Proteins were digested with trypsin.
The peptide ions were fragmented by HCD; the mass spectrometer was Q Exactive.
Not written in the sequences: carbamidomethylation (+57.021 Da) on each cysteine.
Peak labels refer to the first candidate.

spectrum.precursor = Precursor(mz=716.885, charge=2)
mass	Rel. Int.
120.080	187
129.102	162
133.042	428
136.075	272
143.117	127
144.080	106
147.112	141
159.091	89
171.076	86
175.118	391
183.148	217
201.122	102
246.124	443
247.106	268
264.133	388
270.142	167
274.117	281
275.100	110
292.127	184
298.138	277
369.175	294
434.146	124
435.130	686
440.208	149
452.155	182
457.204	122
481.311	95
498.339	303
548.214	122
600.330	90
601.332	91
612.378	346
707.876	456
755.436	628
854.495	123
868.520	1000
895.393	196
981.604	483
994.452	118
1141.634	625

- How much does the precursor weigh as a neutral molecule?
  The value is 1431.755 Da, the product of (m/z − 1.00728) and 2.

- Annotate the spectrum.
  [(175.118, "y1"), (498.339, "y4"), (612.378, "y5"), (755.436, "y6"), (868.520, "y7"), (981.604, "y8"), (1141.634, "y9"), (292.127, "b2"), (452.155, "b3"), (481.311, "y4-NH3"), (274.117, "b2-H2O"), (275.100, "b2-NH3"), (434.146, "b3-H2O"), (435.130, "b3-NH3"), (548.214, "b4-NH3"), (264.133, "a2"), (707.876, "parent-H2O²⁺"), (133.042, "imm(C(cam))"), (136.075, "imm(Y)")]

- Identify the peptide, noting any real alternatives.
  QYCIIE(me)NPIIR
Certainty: 0.90
Lower-ranked matches: -

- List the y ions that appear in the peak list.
  y1, y4, y5, y6, y7, y8 and y9.

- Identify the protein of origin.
  Major vault protein beta (mvpB, P54659, Dictyostelium discoideum), residues 61 to 71.